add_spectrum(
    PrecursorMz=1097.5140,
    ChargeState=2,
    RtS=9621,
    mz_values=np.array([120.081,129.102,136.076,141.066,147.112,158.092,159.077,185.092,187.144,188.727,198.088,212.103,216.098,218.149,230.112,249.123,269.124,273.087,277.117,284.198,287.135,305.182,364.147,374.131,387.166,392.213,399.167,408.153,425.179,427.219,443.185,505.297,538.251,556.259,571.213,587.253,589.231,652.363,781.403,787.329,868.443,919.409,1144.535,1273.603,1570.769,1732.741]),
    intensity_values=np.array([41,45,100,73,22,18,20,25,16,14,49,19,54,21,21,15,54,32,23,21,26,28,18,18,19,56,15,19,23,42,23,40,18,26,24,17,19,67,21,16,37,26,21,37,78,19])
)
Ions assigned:
imm(Y): 136.076
y14+: 1570.769
b2-H2O+: 141.066
y6+: 652.363
y4+: 392.213
b3-H2O+: 269.124
QS internal: 216.098
QS-H2O internal: 198.088
y1-H2O+: 129.102
PSIE internal: 427.219
imm(F): 120.081
y5+: 505.297
y11+: 1273.603
y8+: 868.443
y3+: 305.182
PSIEE internal: 556.259
b3+: 287.135
PS internal: 185.092
b5-H2O+: 443.185
EF internal: 277.117
y1+: 147.112
y2+: 218.149
TQ internal: 230.112
y7+: 781.403
y10+: 1144.535
b2+: 159.077
TQ-H2O internal: 212.103
EFS internal: 364.147
EF-CO internal: 249.123
Ranking:
- GTQSSYPSIEEFSEFLSSAK (0.99)
Mass error: +1.0 ppm; Matched intensity: 77%; Bond coverage: 13 of 19; Source protein: Deoxyribokinase (deoK, B4F2S6); Residues: 287-306; Residues the ladder does not order: G1-T2, S4-Y6, P7-I9, E11-F12

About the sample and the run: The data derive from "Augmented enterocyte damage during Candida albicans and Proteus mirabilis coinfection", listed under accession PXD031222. Species in the dataset: Candida albicans and Proteus mirabilis HI4320. Sample details: strain: HI4320; medium: KBM cell culture medium; treatment: none (unconditioned medium); time: 5 h. Proteins were subjected to digestion with trypsin. Run on Q Exactive HF.